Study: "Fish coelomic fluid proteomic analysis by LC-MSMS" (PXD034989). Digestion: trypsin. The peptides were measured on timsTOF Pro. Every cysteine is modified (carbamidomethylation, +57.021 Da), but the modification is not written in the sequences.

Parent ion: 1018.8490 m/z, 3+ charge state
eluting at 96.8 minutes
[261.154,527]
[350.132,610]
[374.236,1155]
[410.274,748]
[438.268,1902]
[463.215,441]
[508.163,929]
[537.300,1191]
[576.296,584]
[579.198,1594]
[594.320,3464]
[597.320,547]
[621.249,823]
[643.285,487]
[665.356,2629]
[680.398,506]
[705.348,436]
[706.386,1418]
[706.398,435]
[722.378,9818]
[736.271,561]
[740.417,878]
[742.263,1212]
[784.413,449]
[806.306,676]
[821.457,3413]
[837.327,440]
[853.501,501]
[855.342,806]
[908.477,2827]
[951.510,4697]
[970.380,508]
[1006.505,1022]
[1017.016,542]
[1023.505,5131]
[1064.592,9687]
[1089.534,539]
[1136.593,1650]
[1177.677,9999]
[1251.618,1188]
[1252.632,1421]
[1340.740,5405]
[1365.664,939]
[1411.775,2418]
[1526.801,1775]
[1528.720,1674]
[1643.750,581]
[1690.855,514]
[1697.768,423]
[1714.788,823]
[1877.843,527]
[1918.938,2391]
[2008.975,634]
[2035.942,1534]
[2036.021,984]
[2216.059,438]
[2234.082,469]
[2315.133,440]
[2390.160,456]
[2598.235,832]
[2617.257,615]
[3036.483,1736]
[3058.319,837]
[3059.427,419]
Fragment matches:
* 261.154 = y2
* 374.236 = y3
* 537.300 = y4
* 594.320 = y5
* 665.356 = y6
* 722.378 = y7
* 821.457 = y8
* 908.477 = y9
* 1023.505 = y10
* 1136.593 = y11
* 1251.618 = y12
* 1365.664 = y13
* 1528.720 = y14
* 1643.750 = y15
* 1714.788 = y16
* 1877.843 = y17
* 2617.257 = y24
* 438.268 = b5
* 951.510 = b10
* 1064.592 = b11
* 1177.677 = b12
* 1340.740 = b13
* 1411.775 = b14
* 1526.801 = b15
* 1918.938 = b18
* 2234.082 = b21
* 2390.160 = b23
* 705.348 = y7-NH3
* 1697.768 = y16-NH3
* 2216.059 = b21-H2O
* 2315.133 = b22-H2O
* 410.274 = a5
* 350.132 = int YAD
* 463.215 = int LYAD
* 508.163 = int DYND
Candidates, best first: {"LPAGVPSSLEILYADYNDIDSVGAGYLNK": 0.99}
Elemental formula: C138H212N32O46
Theoretical neutral mass: 3053.5233 Da
Error: +0.6 ppm
Matched intensity: 78%
Neutral mass: 3053.525 Da
Order not fixed by the main ion series: L1-V5, P6-E10, N28-K29